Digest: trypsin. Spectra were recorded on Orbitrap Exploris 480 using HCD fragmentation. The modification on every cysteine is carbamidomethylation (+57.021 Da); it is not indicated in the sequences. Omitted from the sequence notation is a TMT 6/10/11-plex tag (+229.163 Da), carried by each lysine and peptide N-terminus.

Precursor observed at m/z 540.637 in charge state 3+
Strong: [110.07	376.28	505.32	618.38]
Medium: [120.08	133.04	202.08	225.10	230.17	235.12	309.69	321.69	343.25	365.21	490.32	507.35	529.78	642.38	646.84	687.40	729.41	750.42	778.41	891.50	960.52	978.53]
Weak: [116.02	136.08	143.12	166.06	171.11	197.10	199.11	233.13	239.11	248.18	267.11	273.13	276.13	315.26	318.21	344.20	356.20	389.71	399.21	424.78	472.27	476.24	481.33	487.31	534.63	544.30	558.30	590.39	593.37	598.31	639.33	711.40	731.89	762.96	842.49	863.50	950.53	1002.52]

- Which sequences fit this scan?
  LFQCLSHEK
How sure: confident

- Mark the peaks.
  {"110.07": "imm(H)", "120.08": "imm(F)", "133.04": "imm(C(cam))", "197.10": "int(SH-CO)", "225.10": "int(SH)", "230.17": "tag ion", "239.11": "int(HE-CO)", "267.11": "int(HE)", "276.13": "int(FQ)", "315.26": "a1", "321.69": "y3^2", "343.25": "b1", "356.20": "y4-H2O^2", "365.21": "y4^2", "376.28": "y1", "487.31": "y2-H2O", "490.32": "b2", "505.32": "y2", "534.63": "precursor-H2O^3", "558.30": "b7^2", "590.39": "a3", "618.38": "b3", "639.33": "y8^2", "642.38": "y3", "711.40": "y4-H2O", "729.41": "y4", "750.42": "a4", "778.41": "b4", "842.49": "y5", "863.50": "a5", "891.50": "b5", "950.53": "a6", "960.52": "b6-H2O", "978.53": "b6", "1002.52": "y6"}

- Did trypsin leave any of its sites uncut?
  The peptide contains none.